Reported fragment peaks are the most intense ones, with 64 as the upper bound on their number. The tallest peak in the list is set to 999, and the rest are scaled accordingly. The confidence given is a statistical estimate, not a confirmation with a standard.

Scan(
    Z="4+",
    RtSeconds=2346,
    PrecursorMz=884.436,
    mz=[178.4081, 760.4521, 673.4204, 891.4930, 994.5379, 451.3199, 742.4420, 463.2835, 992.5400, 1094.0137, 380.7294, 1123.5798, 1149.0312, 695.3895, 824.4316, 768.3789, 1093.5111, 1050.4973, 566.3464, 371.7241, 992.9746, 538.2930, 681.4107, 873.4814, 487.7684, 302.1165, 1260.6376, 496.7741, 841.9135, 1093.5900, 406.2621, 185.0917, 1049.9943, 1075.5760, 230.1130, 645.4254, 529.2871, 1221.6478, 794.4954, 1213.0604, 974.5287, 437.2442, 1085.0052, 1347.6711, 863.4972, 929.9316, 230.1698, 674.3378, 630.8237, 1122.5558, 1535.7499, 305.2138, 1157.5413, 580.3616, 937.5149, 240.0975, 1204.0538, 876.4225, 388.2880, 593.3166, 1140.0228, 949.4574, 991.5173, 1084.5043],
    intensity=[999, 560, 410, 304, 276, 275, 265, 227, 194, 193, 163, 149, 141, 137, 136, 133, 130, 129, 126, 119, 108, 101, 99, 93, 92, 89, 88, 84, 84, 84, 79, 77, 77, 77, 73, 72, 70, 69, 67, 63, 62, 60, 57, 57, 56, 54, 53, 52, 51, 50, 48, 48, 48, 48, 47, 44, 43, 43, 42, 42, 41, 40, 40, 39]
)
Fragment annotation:
760.45: b5
673.42: b4
891.49: b6
994.54: y6
451.32: y1
742.44: b5-H2O
463.28: b2
992.54: b7
1094.01: y17^2 M+1
1123.58: y7
1149.03: y18-NH3^2
695.39: y3
824.43: y4
768.38: y11^2
1093.51: y17^2
1050.50: y16^2 M+1
566.35: y2
992.97: y15^2
873.48: b6-H2O
1260.64: y8
841.91: y12^2
1093.59: b8
406.26: b1
1049.99: y16^2
1075.58: b8-H2O
230.11: internal TQ
645.43: a4
1221.65: b9
1213.06: y19-NH3^2
974.53: b7-H2O
1085.01: y17-NH3^2
1347.67: y9
863.50: a6
674.34: y9^2
630.82: y8^2
1535.75: y11
305.21: intact tag
1157.54: y18^2
937.51: y5
876.42: y13-H2O^2
949.46: y14^2
1084.50: y17-H2O^2
Top candidate: [TMTpro]-TGPLSMTTQQSNSQSFSTSHEGLEEDK[TMTpro] (firm)
Backbone bonds with an ion: 23 of 26
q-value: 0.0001
Source protein: CD44 antigen (CD44, P16070)
Protein's organism: Homo sapiens
Precursor neutral mass: 3533.715 Da
Residues whose order the peaks leave open: P3-L4, Q14-S15, S17-T18

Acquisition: The sample was taken from Homo sapiens. Digest: trypsin. Mass spectrometer Orbitrap Fusion Lumos, fragmentation HCD.